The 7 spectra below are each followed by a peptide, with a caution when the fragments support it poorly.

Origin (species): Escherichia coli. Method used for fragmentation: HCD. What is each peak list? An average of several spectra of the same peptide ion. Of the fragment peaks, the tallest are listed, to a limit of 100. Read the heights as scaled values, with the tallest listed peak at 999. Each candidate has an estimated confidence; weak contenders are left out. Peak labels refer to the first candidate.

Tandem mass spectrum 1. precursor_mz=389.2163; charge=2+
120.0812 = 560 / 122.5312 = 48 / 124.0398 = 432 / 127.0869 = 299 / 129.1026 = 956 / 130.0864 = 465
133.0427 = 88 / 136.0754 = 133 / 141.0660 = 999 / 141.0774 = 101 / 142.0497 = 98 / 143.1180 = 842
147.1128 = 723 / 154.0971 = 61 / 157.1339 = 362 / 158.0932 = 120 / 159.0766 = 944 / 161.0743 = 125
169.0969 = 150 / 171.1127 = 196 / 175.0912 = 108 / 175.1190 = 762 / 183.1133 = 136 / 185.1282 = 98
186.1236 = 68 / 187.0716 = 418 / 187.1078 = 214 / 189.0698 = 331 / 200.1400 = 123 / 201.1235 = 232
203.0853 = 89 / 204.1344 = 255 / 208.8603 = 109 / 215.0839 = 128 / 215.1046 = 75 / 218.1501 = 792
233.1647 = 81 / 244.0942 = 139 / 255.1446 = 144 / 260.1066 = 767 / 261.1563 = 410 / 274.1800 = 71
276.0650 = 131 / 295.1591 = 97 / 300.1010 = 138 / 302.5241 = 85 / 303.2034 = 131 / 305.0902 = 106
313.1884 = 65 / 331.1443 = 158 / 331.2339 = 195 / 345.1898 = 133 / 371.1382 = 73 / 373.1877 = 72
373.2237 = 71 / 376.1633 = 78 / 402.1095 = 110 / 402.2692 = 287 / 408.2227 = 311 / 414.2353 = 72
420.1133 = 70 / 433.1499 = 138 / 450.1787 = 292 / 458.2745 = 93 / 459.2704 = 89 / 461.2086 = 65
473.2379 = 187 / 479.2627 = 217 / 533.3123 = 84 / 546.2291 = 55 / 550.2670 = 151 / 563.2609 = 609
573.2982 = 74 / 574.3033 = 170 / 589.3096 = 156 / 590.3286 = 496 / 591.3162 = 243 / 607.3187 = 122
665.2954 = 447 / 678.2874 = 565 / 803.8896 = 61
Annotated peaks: 147.1128 -> y1 +K; 204.1344 -> y2 +G; 261.1563 -> y3 +G; 408.2227 -> y4 +F; 479.2627 -> y5 +A; 607.3187 -> y6 +Q; 171.1127 -> b2 +AV; 574.3033 -> b6; 129.1026 -> y1-18; 130.0864 -> y1-17; 186.1236 -> y2-18; 187.1078 -> y2-17; 345.1898 -> y7-17^2+; 143.1180 -> a2; 120.0812 -> immonium F
Top hit: AVQAFGGK
Estimated confidence: 0.99

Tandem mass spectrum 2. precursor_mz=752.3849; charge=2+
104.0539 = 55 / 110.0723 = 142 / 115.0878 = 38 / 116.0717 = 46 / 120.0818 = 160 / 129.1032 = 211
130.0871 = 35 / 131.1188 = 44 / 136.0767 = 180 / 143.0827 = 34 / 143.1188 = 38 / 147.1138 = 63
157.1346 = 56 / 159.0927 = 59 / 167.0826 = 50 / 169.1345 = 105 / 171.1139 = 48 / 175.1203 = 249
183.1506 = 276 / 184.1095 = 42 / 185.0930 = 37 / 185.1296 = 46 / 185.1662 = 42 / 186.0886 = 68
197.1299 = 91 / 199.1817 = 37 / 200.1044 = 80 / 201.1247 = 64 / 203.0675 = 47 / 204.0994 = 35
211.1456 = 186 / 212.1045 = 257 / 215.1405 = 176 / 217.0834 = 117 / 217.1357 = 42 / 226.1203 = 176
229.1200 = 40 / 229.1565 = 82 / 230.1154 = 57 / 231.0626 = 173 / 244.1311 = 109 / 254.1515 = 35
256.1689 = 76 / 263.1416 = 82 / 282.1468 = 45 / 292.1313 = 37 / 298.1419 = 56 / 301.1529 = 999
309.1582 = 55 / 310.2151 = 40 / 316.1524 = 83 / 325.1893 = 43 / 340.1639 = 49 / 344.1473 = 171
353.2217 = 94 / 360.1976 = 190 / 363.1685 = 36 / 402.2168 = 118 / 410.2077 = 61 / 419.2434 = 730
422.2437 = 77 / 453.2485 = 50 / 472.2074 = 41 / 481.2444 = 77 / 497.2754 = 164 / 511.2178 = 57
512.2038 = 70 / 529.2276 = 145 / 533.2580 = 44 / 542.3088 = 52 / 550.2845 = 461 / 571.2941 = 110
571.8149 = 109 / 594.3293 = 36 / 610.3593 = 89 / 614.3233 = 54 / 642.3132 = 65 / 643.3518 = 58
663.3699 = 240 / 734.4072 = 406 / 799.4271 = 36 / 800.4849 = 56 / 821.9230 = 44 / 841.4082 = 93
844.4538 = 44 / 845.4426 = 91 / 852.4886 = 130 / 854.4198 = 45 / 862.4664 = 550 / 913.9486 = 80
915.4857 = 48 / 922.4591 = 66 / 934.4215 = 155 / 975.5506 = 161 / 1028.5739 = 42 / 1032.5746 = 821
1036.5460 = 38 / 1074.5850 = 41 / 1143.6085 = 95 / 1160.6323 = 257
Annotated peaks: 175.1203 -> y1 +R; 419.2434 -> y3 +PF; 550.2845 -> y4 +M; 663.3699 -> y5 +L; 734.4072 -> y6 +A; 862.4664 -> y7 +Q; 975.5506 -> y8 +L; 1032.5746 -> y9 +G; 1160.6323 -> y10 +Q; 231.0626 -> b2 +DD; 344.1473 -> b3 +I; 472.2074 -> b4 +Q; 529.2276 -> b5 +G; 642.3132 -> b6 +L; 841.4082 -> b8 +QA; 402.2168 -> y3-17; 533.2580 -> y4-17; 845.4426 -> y7-17; 1143.6085 -> y10-17; 511.2178 -> b5-18; 512.2038 -> b5-17; 203.0675 -> a2; 316.1524 -> a3; 614.3233 -> a6; 143.1188 -> int(GL-28); 157.1346 -> int(AL-28); 171.1139 -> int(GL); 185.1296 -> int(AL); 186.0886 -> int(QG); 200.1044 -> int(QA); 201.1247 -> int(DI-28); 229.1200 -> int(DI); 104.0539 -> immonium M; 120.0818 -> immonium F
Top hit: DDIQGLQALMPFR
Estimated confidence: 0.99

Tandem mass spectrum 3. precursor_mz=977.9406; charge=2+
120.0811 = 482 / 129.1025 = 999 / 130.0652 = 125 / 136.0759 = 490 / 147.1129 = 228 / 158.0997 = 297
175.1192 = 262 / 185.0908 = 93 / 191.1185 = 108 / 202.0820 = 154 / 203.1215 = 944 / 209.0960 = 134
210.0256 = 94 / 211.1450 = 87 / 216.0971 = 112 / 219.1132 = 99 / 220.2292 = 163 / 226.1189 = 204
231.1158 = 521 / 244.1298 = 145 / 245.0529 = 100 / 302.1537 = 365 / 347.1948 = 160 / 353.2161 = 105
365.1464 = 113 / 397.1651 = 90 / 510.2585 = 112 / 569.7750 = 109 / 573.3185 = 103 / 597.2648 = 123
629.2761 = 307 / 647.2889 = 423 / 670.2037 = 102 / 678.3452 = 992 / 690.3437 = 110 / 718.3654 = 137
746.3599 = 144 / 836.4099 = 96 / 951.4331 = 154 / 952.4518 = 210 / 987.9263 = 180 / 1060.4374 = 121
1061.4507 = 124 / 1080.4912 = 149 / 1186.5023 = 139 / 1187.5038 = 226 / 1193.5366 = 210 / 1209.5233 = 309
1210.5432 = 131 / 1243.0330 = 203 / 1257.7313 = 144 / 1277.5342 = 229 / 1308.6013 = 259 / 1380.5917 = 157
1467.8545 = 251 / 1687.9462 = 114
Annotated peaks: 147.1129 -> y1 +K; 347.1948 -> y3 +AE; 510.2585 -> y4 +Y; 678.3452 -> y6 +PA; 951.4331 -> y9 +GTD; 1080.4912 -> y10 +E; 1209.5233 -> y11 +E; 1308.6013 -> y12 +V; 647.2889 -> b5; 746.3599 -> b6 +V; 1061.4507 -> b9 +EEG; 1277.5342 -> b11 +TD; 129.1025 -> y1-18; 629.2761 -> b5-18; 718.3654 -> a6; 120.0811 -> immonium F; 136.0759 -> immonium Y; 1210.5432 -> y11 isotope
Top hit: C[Pyro-carbamidomethyl]FDKLVEEGTDPAYAEK
Estimated confidence: 0.99
From protein: Ketol-acid reductoisomerase (NADP(+)) (ilvC, P05793)

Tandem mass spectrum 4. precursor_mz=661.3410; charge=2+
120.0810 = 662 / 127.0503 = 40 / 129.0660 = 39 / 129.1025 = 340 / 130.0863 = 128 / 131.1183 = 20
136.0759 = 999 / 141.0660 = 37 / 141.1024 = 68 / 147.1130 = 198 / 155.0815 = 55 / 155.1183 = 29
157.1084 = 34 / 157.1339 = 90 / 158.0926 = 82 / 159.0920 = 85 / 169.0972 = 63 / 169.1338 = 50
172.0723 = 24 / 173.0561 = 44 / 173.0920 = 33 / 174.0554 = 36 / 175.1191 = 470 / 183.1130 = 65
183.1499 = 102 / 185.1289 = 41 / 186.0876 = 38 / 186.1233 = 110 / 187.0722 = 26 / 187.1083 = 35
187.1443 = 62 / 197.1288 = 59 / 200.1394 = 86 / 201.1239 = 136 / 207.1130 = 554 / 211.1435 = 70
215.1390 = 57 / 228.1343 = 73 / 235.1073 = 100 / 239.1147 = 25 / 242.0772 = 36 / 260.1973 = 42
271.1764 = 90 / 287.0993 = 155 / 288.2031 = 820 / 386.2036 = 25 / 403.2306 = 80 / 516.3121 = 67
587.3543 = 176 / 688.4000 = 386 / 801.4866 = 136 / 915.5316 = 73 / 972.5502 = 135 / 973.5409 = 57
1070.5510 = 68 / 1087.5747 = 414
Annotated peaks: 175.1191 -> y1 +R; 288.2031 -> y2 +L; 403.2306 -> y3 +D; 516.3121 -> y4 +L; 587.3543 -> y5 +A; 688.4000 -> y6 +T; 801.4866 -> y7 +L; 915.5316 -> y8 +N; 972.5502 -> y9 +G; 1087.5747 -> y10 +N[Deamidated]; 235.1073 -> b2 +AY; 157.1084 -> y1-18; 158.0926 -> y1-17; 271.1764 -> y2-17; 386.2036 -> y3-17; 1070.5510 -> y10-17; 207.1130 -> a2; 155.0815 -> int(TA-18); 157.1339 -> int(AL-28); 172.0723 -> int(GN); 173.0561 -> int(N[Deamidated]G); 173.0920 -> int(TA); 185.1289 -> int(AL); 187.1443 -> int(LT-28); 197.1288 -> int(LT-18); 200.1394 -> int(NL-28); 215.1390 -> int(LT); 228.1343 -> int(NL); 287.0993 -> int(N[Deamidated]GN); 136.0759 -> immonium Y; 973.5409 -> y9 isotope
Top hit: AYN[Deamidated]GNLTALDLR
Estimated confidence: 0.99
From protein: Outer membrane protein assembly factor BamB (bamB, P77774)

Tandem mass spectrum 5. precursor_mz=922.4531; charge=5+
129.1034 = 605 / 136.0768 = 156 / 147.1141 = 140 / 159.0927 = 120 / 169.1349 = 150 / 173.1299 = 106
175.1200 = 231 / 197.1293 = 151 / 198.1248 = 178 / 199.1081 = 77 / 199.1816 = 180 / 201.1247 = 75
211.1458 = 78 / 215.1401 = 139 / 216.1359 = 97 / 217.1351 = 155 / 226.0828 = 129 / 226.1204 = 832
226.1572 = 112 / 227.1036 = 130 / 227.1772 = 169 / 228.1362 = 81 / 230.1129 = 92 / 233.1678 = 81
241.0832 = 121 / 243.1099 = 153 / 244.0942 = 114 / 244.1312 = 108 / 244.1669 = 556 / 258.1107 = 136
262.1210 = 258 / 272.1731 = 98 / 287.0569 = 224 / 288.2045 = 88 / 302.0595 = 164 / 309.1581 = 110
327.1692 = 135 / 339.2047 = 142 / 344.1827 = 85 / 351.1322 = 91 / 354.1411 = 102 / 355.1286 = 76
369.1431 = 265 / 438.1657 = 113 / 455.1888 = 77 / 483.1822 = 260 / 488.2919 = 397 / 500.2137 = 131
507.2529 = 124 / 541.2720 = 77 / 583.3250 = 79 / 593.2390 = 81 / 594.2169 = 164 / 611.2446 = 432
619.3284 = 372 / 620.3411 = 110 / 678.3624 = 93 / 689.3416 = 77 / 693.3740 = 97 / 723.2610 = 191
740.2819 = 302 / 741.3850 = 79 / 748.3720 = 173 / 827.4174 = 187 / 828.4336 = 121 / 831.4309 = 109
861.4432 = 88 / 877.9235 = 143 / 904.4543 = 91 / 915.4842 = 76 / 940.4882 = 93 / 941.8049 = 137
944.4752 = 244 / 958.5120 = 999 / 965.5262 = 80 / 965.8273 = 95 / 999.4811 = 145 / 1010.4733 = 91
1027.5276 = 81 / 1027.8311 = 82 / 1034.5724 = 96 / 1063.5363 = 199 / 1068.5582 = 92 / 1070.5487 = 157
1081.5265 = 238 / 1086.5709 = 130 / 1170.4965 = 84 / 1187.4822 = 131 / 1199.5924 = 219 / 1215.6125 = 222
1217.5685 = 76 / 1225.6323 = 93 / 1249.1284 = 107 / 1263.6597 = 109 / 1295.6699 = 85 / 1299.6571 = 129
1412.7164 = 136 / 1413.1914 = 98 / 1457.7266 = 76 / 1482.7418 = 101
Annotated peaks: 175.1200 -> y1 +R; 693.3740 -> y6; 944.4752 -> y8 +NH; 1081.5265 -> y9 +H; 541.2720 -> y9^2+; 1295.6699 -> y11 +TI; 741.3850 -> y12^2+ +W; 877.9235 -> y15^2+ +GTD; 1199.5924 -> y20^2+; 1249.1284 -> y21^2+ +V; 1299.6571 -> y22^2+ +T; 941.8049 -> y24^3+ +PQ; 1063.5363 -> y9-18; 159.0927 -> immonium W
Top hit: ARLIN[Deamidated]C[Carbamidomethyl]TFN[Deamidated]EPPLADAPQTVSWKLEGTDWTIHNHANVFSR
Estimated confidence: 0.85

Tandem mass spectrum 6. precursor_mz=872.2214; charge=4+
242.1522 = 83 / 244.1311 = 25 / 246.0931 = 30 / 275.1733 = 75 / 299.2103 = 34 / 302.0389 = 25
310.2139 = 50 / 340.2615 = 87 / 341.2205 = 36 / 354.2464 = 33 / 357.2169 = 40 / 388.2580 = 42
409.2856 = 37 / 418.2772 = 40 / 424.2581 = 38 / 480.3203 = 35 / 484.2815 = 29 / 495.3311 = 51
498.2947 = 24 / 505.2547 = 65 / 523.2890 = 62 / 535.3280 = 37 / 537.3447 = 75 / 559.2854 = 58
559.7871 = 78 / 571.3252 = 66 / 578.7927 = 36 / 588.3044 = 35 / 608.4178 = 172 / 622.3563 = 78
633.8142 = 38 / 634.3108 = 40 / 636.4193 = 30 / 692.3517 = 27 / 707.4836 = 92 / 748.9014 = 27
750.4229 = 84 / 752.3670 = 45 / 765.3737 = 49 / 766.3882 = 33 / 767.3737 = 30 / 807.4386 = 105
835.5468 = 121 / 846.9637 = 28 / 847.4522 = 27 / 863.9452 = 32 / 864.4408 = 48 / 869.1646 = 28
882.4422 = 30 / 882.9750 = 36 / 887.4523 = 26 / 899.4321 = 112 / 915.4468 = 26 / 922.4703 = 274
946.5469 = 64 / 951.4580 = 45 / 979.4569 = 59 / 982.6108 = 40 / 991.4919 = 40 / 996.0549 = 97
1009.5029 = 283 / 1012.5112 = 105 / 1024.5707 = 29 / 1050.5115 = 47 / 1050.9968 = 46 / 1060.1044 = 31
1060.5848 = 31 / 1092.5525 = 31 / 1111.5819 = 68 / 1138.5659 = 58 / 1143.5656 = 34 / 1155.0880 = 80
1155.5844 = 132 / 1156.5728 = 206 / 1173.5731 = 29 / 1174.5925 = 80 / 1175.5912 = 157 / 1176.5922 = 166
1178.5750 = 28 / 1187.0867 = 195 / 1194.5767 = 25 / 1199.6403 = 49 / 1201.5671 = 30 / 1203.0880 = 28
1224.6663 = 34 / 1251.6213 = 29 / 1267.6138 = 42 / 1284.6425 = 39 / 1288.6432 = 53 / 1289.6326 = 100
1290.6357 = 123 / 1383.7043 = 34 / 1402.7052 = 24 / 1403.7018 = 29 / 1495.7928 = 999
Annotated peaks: 523.2890 -> y5; 752.3670 -> y7 +ND; 899.4321 -> y8 +F; 1012.5112 -> y9 +I; 1111.5819 -> y10 +V; 1224.6663 -> y11 +I; 1495.7928 -> y14 +VGD; 1024.5707 -> y19^2+; 996.0549 -> b19^2+; 1194.5767 -> b12-17; 357.2169 -> int(EVK)
Top hit: AVGNGRILEN[Deamidated]GEVKPLDVKVGDIVIFNDGYGVK
Estimated confidence: 0.50
Other possibilities: AVGN[Deamidated]GRILENGEVKPLDVKVGDIVIFNDGYGVK (0.40)
Localization is not certain.
From protein: Co-chaperonin GroES (groES, P0A6F9)

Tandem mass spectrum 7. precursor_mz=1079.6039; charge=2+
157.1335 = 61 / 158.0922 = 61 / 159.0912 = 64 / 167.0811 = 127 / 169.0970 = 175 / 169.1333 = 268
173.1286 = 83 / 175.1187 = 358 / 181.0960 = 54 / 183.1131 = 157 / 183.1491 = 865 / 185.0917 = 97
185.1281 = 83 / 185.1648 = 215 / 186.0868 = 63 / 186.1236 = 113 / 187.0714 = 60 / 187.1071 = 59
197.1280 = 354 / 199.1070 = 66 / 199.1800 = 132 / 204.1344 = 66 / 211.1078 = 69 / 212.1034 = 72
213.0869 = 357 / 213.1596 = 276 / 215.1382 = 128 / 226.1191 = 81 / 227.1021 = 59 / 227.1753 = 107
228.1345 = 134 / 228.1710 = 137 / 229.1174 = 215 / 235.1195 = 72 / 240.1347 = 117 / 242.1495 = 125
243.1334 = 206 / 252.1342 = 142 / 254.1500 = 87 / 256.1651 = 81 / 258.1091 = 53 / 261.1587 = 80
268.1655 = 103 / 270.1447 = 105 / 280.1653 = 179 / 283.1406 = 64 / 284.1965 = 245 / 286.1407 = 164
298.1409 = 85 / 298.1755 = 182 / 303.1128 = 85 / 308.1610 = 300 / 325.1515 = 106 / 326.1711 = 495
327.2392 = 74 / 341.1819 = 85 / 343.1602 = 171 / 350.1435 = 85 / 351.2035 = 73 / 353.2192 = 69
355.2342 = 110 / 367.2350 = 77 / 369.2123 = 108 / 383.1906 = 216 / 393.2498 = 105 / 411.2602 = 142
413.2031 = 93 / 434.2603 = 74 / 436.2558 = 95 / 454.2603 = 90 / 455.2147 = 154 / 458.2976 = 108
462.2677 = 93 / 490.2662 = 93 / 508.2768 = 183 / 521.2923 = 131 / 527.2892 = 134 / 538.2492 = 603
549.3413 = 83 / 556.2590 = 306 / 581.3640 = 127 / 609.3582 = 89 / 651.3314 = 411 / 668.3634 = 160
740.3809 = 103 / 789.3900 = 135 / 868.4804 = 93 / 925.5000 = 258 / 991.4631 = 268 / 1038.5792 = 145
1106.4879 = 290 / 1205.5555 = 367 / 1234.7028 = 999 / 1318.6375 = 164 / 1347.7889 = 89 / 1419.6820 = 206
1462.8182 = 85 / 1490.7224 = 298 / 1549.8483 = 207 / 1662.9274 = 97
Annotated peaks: 434.2603 -> y4; 521.2923 -> y5 +S; 668.3634 -> y6 +F; 868.4804 -> y8 +SL; 925.5000 -> y9 +G; 1038.5792 -> y10 +I; 1234.7028 -> y12 +PV; 1347.7889 -> y13 +I; 1462.8182 -> y14 +D; 1549.8483 -> y15 +S; 1662.9274 -> y16 +L; 286.1407 -> b3 +DGI; 383.1906 -> b4 +P; 609.3582 -> b6 +LL; 228.1710 -> y2-18; 651.3314 -> y6-17; 581.3640 -> a6
Top hit: DGIPLLSDIPVIGSLFSSTVK
Estimated confidence: 0.99